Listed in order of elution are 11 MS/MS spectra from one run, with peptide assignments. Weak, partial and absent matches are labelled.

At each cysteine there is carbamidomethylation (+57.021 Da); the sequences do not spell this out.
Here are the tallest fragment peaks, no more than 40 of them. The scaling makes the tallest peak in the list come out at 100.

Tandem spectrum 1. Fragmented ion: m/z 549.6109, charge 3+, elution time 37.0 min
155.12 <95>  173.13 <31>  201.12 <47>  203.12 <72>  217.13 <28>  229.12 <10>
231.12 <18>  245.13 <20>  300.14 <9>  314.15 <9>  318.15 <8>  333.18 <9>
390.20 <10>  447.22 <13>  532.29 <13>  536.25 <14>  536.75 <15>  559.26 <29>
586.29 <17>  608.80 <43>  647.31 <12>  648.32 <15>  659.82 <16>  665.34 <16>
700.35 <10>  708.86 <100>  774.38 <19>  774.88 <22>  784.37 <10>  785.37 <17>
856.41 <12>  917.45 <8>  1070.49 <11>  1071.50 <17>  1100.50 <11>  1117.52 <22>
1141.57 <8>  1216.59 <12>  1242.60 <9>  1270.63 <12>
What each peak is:
173.13 internal SL-CO
201.12 internal SL
203.12 a_2
231.12 b_2
300.14 b_3-H2O
318.15 b_3
333.18 y_3
390.20 y_4
447.22 y_5
559.26 y_11 2+
608.80 y_12 2+
665.34 y_13 2+
700.35 y_14-NH3 2+
708.86 y_14 2+
774.38 y_15 2+
774.88 y_15 2+ iso1
917.45 y_9
1100.50 y_11-NH3
1117.52 y_11
1216.59 y_12
Candidate: VMSLVAERENAGGGEK, 99%
Elemental formula: C67H115N21O25S
Backbone bonds with an ion: 9 of 15
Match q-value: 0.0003
Residues the ladder does not order: A6-E7, R8-A11, G14-K16

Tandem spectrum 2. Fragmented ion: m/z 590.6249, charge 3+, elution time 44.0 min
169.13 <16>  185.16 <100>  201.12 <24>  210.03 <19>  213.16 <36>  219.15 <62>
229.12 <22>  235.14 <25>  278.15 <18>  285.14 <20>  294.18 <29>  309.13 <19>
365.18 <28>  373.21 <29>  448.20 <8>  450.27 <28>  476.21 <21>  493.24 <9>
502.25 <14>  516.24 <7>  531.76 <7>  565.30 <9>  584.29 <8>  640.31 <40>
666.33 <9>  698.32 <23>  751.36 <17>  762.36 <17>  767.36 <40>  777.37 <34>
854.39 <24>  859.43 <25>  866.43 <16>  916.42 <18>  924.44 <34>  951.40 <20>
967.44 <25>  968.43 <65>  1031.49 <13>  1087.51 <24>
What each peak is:
219.15 a_2
278.15 y_2
309.13 internal GNH
365.18 y_3
448.20 internal HYF
476.21 y_4-NH3
493.24 y_4
640.31 y_5
698.32 y_11 2+
762.36 y_12 2+
777.37 y_6
924.44 y_7
1087.51 y_8
Candidate: VFKGNHYFHFQSMK, 99%
Elemental formula: C84H116N22O19S
Backbone bonds with an ion: 9 of 13
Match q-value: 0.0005
Residues the ladder does not order: V1-F2, G4-H6, M13-K14

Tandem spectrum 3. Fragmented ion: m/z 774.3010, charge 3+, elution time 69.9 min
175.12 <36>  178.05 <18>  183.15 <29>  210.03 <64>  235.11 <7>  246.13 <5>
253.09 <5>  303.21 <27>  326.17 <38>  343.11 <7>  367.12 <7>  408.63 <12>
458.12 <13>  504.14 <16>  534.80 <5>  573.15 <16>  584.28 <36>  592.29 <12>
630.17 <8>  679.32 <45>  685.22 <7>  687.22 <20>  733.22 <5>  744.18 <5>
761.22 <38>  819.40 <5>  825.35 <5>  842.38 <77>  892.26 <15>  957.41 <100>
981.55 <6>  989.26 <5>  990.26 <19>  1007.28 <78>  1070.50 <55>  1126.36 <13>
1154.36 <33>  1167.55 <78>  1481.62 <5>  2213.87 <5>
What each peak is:
175.12 y_1
253.09 internal HD
303.21 y_2
326.17 internal PLD
458.12 b_3
504.14 b_8 2+
573.15 b_4
584.28 y_9 2+
592.29 y_4
630.17 b_5
679.32 y_5
733.22 a_6
761.22 b_6
825.35 y_6-NH3
842.38 y_6
892.26 b_7
957.41 y_7
989.26 b_8-H2O
1007.28 b_8
1070.50 y_8
1126.36 a_9
1154.36 b_9
1167.55 y_9
Candidate: CCHDGMMDFPLDYSCEKR, 99%
Elemental formula: C94H141N27O32S5
Backbone bonds with an ion: 14 of 17
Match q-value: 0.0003
Residues the ladder does not order: C1-H3, C15-E16

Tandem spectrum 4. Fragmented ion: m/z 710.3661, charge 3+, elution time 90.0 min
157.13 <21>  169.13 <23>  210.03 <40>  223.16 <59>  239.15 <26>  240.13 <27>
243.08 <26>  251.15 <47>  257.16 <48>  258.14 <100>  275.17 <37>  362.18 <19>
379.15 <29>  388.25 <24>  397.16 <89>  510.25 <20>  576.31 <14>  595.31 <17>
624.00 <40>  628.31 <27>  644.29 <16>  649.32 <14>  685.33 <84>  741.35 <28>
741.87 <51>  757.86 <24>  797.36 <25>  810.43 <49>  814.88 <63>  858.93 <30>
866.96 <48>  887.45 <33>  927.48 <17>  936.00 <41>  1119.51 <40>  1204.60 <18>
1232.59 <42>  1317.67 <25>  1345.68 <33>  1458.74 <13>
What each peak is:
243.08 b_2-NH3
257.16 y_2-H2O
258.14 y_2-NH3
275.17 y_2
379.15 b_3-H2O
388.25 y_3
397.16 b_3
510.25 b_4
624.00 y_15 3+
644.29 b_10 2+
757.86 b_12 2+
810.43 y_13 2+
814.88 b_13 2+
866.96 y_14 2+
Candidate: MQHIEETFRDINNLLQK, 90%
Elemental formula: C92H149N27O29S
Backbone bonds with an ion: 8 of 16
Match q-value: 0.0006
Residues the ladder does not order: M1-Q2, E5-D10, I11-N12, Q16-K17

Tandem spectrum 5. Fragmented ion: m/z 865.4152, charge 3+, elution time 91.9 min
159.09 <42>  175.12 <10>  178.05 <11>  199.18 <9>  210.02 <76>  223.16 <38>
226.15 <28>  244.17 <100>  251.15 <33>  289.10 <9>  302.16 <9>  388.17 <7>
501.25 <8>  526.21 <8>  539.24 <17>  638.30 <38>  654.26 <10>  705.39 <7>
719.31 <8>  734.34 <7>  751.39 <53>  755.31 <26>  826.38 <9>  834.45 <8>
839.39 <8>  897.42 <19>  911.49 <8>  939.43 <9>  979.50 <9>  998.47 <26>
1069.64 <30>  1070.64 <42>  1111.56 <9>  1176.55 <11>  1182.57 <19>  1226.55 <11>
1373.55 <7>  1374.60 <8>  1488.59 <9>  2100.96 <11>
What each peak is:
159.09 immonium W
223.16 a_2
226.15 y_2-H2O
244.17 y_2
251.15 b_2
289.10 internal CGA
526.21 internal HCID
539.24 b_5
638.30 b_6
751.39 b_7
826.38 y_7
897.42 y_8
979.50 b_9
998.47 y_9
1111.56 y_10
1182.57 y_11
1226.55 b_11
Candidate: HICGAVLIDSCWALTAGHCIDPK, 99%
Elemental formula: C112H176N32O33S3
Backbone bonds with an ion: 12 of 22
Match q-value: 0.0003
Residues the ladder does not order: H1-I2, C3-A5, I8-D9, S10-C11, G17-D21, P22-K23

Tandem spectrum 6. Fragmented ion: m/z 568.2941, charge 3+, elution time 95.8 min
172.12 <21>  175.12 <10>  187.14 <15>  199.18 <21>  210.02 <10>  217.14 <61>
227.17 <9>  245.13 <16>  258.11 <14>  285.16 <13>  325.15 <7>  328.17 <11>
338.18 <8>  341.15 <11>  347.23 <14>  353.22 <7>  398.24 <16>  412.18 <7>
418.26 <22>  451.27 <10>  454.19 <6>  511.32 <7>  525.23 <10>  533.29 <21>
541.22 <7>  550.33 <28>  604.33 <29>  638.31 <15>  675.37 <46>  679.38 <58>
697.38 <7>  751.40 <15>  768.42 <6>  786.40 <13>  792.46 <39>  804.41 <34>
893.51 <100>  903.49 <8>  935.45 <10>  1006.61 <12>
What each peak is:
199.18 a_2
227.17 b_2
258.11 internal GEA
285.16 internal IGN
347.23 y_3
398.24 b_4
418.26 y_4
511.32 b_5
533.29 y_5
550.33 b_6-H2O
604.33 y_6
675.37 y_7
679.38 b_7-H2O
697.38 b_7
751.40 b_8-NH3
768.42 b_8
786.40 y_8-H2O
804.41 y_8
935.45 y_9
Candidate: IIGNIGEAMEAADATVK, 99%
Elemental formula: C72H123N19O26S
Backbone bonds with an ion: 11 of 16
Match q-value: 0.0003
Residues the ladder does not order: G3-N4, G6-E7, T15-K17

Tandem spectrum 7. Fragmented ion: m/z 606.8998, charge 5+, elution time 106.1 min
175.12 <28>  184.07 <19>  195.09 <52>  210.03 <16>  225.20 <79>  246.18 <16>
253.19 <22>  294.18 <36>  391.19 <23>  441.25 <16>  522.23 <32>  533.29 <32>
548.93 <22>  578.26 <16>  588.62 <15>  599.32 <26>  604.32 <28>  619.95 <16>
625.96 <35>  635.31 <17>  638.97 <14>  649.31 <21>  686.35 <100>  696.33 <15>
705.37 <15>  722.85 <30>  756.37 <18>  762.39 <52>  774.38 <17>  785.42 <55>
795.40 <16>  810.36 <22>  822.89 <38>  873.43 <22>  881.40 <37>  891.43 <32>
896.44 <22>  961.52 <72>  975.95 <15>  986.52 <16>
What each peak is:
195.09 b_2
294.18 y_2
441.25 y_3
548.93 b_14 3+
599.32 y_5
635.31 b_11-H2O 2+
686.35 y_6
785.42 y_7
822.89 b_14 2+
896.44 y_8-NH3
Candidate: GHTFFFKGDHLWNGFTGPAQVSSAFFK, 90%
Elemental formula: C146H196N36O36
Backbone bonds with an ion: 7 of 26
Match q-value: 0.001
Residues the ladder does not order: G1-H2, T3-G14, F15-Q20, S23-A24, F26-K27
Further peaks fit a co-eluting peptide: GATDINAAVLEGTAMLNR, 3+, precursor 606.31. Ions: y_1 175.12, y_4 533.29, y_5 604.32, y_6 705.37, y_7 762.39, y_8 891.43

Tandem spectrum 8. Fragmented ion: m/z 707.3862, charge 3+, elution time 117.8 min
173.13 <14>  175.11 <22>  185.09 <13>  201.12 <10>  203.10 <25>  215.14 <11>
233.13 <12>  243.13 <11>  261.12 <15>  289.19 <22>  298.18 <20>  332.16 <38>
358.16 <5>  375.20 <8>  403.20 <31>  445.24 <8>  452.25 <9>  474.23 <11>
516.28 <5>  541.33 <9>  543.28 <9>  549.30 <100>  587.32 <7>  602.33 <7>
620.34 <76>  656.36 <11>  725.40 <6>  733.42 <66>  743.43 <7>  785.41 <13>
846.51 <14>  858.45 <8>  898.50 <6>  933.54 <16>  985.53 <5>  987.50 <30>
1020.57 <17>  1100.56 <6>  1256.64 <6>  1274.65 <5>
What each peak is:
175.11 a_2
185.09 b_2-H2O
201.12 y_2-NH3
203.10 b_2
215.14 internal TL
233.13 internal PY-CO
243.13 internal LE
261.12 internal PY
289.19 y_3
298.18 b_3-H2O
332.16 internal APY
358.16 internal IDE
403.20 internal APYA
452.25 y_4
549.30 y_5
602.33 y_17 3+
620.34 y_6
733.42 y_7
743.43 b_7
846.51 y_8
858.45 b_8
933.54 y_9
987.50 b_9
1020.57 y_10
1256.64 b_12-H2O
1274.65 b_12
Candidate: TTLEGKIDELSSLIAPYAAK, 99%
Elemental formula: C95H158N22O32
Backbone bonds with an ion: 13 of 19
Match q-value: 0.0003
Residues the ladder does not order: E4-I7, A18-K20

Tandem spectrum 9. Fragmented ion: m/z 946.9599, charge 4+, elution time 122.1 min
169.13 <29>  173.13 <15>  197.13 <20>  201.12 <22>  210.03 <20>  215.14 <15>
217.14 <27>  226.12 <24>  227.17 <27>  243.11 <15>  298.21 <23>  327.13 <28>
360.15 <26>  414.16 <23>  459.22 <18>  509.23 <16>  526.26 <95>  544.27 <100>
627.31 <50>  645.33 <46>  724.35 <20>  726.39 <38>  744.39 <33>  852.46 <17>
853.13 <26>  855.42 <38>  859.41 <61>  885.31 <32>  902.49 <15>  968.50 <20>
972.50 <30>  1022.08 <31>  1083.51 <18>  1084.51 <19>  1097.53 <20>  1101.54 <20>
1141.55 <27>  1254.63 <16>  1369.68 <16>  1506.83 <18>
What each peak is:
197.13 internal IT-H2O
201.12 y_2-NH3
215.14 internal IT
327.13 internal NPD
360.15 internal PFD
414.16 internal PDNS
459.22 internal PFDV
526.26 y_5-H2O
544.27 y_5
627.31 y_6-H2O
645.33 y_6
724.35 b_6
726.39 y_7-H2O
744.39 y_7
859.41 y_8
972.50 y_9
1083.51 b_9
1084.51 y_10-NH3
1101.54 y_10
Candidate: YFKPGMPFDVSVYITNPDNSPASGVEIDVTPDNAK, 60%

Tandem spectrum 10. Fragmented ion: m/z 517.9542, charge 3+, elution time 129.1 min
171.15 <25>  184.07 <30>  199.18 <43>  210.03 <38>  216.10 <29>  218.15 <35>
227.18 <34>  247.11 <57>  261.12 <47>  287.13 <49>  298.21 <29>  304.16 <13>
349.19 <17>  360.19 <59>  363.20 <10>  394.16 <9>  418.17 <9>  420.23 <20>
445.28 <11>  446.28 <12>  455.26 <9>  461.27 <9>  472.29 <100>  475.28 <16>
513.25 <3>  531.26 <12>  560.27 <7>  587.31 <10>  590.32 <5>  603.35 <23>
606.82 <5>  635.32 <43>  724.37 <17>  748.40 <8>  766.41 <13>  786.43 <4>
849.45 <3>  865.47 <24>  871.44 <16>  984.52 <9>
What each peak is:
199.18 a_2
218.15 y_2
227.18 b_2
287.13 internal SQA
298.21 b_3
349.19 y_3
394.16 internal YET
418.17 internal SQAM
420.23 y_4
461.27 internal LALY
531.26 y_5-NH3
635.32 y_6
748.40 y_7
849.45 y_8
Candidate: LLALYETISQAMKA, 99%
Elemental formula: C70H118N16O21S
Backbone bonds with an ion: 8 of 13
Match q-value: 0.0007
Residues the ladder does not order: L4-E6, S9-Q10, K13-A14

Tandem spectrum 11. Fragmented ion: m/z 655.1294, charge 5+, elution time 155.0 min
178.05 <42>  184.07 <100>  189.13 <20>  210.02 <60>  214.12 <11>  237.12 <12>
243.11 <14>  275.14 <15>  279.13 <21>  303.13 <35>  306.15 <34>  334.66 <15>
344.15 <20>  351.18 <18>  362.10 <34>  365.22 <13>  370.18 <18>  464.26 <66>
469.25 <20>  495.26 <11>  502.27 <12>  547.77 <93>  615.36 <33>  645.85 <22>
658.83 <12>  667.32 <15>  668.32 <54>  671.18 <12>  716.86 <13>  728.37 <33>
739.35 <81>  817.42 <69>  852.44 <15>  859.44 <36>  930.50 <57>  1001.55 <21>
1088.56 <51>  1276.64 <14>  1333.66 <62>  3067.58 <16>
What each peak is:
214.12 internal GGV
243.11 internal GNA
306.15 b_6 2+
334.66 b_7 2+
344.15 internal DDL
351.18 b_4
362.10 internal MDD
365.22 y_3
370.18 b_8 2+
464.26 b_5
469.25 internal LHAF
502.27 y_4
547.77 b_12 2+
615.36 y_5
668.32 b_7
739.35 b_8
817.42 y_7
852.44 b_9
930.50 y_8
Candidate: HGGVIM(ox)GAIGNAVGLMDDLVGGM(ox)SGLSDLHAFK, 55% / HGGVIM(ox)GAIGNAVGLM(ox)DDLVGGMSGLSDLHAFK, 35%

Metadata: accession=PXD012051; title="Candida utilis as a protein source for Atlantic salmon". The biological material was derived from Salmo salar. Proteolysis: trypsin. What were the spectra measured on? Q Exactive.